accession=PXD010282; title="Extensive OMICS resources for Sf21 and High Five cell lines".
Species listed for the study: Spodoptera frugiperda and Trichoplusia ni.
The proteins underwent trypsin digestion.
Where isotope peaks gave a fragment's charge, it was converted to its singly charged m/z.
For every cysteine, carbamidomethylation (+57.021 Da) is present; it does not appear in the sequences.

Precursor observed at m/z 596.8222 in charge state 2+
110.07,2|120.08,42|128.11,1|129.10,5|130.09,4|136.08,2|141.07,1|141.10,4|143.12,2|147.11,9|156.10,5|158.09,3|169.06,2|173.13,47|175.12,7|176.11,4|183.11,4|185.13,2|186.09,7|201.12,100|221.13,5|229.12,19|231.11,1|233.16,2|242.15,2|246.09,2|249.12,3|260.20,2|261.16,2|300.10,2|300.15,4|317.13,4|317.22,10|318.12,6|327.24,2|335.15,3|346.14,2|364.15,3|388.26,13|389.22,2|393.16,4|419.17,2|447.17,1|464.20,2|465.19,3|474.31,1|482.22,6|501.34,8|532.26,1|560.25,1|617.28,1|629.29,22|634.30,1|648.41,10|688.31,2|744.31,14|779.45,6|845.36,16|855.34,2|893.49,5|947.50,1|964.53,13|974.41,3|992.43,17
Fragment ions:
* 120.08 = imm(F)
* 129.10 = y1-H2O
* 130.09 = y1-NH3
* 147.11 = y1
* 158.09 = internal AN-CO
* 185.13 = internal IA
* 186.09 = internal AN
* 201.12 = a2
* 229.12 = b2
* 233.16 = internal FL-CO
* 242.15 = internal LAG
* 246.09 = internal NM
* 260.20 = y2
* 261.16 = internal FL
* 300.15 = b3
* 317.13 = internal ANM
* 317.22 = y3
* 388.26 = y4
* 389.22 = internal FLAG
* 393.16 = internal NMF
* 464.20 = internal ANMF
* 501.34 = y5
* 648.41 = y6
* 779.45 = y7
* 893.49 = y8
* 947.50 = y9-NH3
* 964.53 = y9
Best candidate: DIANMFLAGIK (secure, 99%)
Modifications: none
Precursor mass error: -2.0 ppm
Intensity explained: 58%
Cleavages seen: 9 of 10
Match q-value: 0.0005